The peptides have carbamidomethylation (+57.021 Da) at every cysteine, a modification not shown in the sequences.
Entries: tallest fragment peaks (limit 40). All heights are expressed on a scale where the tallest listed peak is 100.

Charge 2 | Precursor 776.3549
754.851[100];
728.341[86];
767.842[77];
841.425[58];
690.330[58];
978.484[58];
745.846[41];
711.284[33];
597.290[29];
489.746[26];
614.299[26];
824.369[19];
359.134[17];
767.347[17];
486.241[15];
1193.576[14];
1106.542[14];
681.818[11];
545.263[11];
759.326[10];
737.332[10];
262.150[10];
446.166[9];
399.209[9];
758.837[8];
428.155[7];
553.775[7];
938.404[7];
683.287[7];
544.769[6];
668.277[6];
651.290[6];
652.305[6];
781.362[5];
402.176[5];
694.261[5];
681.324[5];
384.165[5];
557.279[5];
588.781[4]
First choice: [Carbamyl]-EWSQHINGASHSR
Conf.: very high, 99%
Mods: carbamylation on the N-terminus
Calculated mass: 1550.6975 Da
Bond coverage: 11 of 12
Taxon: Homo sapiens
Observed mass: 1550.695 Da
Stretches of unproven order: S12-R13
Fragment matches:
y2 262.150
y3 399.209
y4 486.241
y5 557.279
y6 614.299
y7 728.341
y8 841.425
y9 978.484
y9++ 489.746
y10 1106.542
y10++ 553.775
y11 1193.576
y11++ 597.290
y12++ 690.330
b2 359.134
b3 446.166
b5 711.284
b6 824.369
b7 938.404
y10-H2O++ 544.769
y10-NH3++ 545.263
y11-NH3++ 588.781
y12-H2O++ 681.324
y12-NH3++ 681.818
b3-H2O 428.155
b5-NH3 694.261
a5 683.287
precursor-H2O++ 767.347
precursor-NH3++ 767.842
internal WSQ-H2O 384.165
internal WSQ 402.176

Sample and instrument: Organism(s): Homo sapiens. Conditions of this sample: strain: BT-474; material: cultured breast cancer cells; extract: full proteome, hydrophilic strong anion exchange fractionation; fraction: 6. Proteins were digested with trypsin. Fragmented using HCD.